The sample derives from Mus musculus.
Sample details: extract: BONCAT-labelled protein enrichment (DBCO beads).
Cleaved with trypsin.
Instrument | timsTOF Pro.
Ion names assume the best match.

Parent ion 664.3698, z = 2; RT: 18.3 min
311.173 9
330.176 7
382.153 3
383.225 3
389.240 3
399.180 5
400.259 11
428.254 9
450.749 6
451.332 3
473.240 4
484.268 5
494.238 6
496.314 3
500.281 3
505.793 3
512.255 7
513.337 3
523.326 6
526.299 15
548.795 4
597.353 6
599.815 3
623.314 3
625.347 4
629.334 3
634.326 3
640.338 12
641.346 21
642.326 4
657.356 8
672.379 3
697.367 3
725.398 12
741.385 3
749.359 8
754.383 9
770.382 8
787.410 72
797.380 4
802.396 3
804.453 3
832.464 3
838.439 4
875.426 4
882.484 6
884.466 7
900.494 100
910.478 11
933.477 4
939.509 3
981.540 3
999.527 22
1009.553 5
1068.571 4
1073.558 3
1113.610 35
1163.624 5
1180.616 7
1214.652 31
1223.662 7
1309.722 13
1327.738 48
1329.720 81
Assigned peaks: 389.240 [y3 +LEK] | 526.299 [y4 +H] | 640.338 [y5 +N] | 787.410 [y6 +F] | 900.494 [y7 +L] | 450.749 [y7(2+)] | 500.281 [y8(2+) +V] | 1113.610 [y9 +N] | 1214.652 [y10 +T] | 428.254 [b4] | 939.509 [b8] | 623.314 [y5-NH3] | 770.382 [y6-NH3] | 882.484 [y7-H2O] | 981.540 [y8-H2O] | 548.795 [y9-NH3(2+)] | 311.173 [b3-H2O] | 523.326 [b5-H2O] | 1163.624 [b10-H2O] | 1327.738 [precursor] | 399.180 [int(FNH)] | 494.238 [int(NHLE)]
Potential peptides: {"LTNVLFNHLEK": "99%"}
Modified residues: none
Elemental formula: C61H98N16O17
Cleavages seen: 8 of 10
From protein: RNA polymerase II-associated protein 3 (Rpap3, Q9D706)
Protein positions: 633-643
Taxon: Mus musculus
Precursor neutral mass: 1326.725 Da
Stretches of unproven order: L9-K11